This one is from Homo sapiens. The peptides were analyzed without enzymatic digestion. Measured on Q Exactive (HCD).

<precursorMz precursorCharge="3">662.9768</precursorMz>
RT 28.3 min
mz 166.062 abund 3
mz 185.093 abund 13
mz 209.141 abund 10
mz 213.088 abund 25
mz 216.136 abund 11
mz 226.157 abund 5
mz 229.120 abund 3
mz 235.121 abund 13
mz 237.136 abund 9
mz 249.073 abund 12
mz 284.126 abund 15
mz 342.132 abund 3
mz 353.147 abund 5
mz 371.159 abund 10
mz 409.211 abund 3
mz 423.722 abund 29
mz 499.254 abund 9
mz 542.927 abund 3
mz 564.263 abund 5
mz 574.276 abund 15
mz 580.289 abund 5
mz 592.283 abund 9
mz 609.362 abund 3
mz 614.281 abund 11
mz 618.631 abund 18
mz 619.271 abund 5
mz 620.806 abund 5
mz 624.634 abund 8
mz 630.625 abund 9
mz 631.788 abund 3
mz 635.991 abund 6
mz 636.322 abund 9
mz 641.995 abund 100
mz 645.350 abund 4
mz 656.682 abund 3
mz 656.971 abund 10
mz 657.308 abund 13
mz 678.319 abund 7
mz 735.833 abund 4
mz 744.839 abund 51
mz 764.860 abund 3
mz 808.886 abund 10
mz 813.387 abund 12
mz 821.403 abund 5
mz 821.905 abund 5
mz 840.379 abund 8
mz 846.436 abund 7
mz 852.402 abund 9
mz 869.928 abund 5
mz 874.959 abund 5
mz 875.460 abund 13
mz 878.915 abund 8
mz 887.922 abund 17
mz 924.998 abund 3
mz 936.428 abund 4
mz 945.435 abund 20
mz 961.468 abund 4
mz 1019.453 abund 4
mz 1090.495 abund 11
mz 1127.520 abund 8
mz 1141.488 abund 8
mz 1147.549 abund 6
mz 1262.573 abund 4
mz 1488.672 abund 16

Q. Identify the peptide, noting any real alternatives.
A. PDASKPEDWDERAKIDD, very high, 99%

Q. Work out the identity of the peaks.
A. 744.839 = y12 2+ | 423.722 = y7 2+ | 213.088 = b2 | 945.435 = y16 2+ | 887.922 = y15 2+ | 1488.672 = y12 | 284.126 = b3 | 574.276 = y9 2+ | 657.308 = precursor-NH3 3+ | 185.093 = a2 | 813.387 = b14 2+ | 249.073 = y2 | 216.136 = int(SK) | 371.159 = b4 | 808.886 = y13 2+ | 656.971 = precursor-H2O 3+ | 499.254 = b5 | 592.283 = y15 3+ | 630.625 = y16 3+ | 852.402 = y14 2+ | 878.915 = y15-H2O 2+ | 1141.488 = b10 | 840.379 = b8 | 846.436 = y7 | 1147.549 = y9 | 226.157 = int(KP) | 869.928 = b15 2+ | 353.147 = b4-H2O | 1262.573 = y10 | 961.468 = y8 | 735.833 = y12-H2O 2+ | 936.428 = y16-H2O 2+ | 631.788 = y10 2+ | 229.120 = int(ID) | 342.132 = int(PED)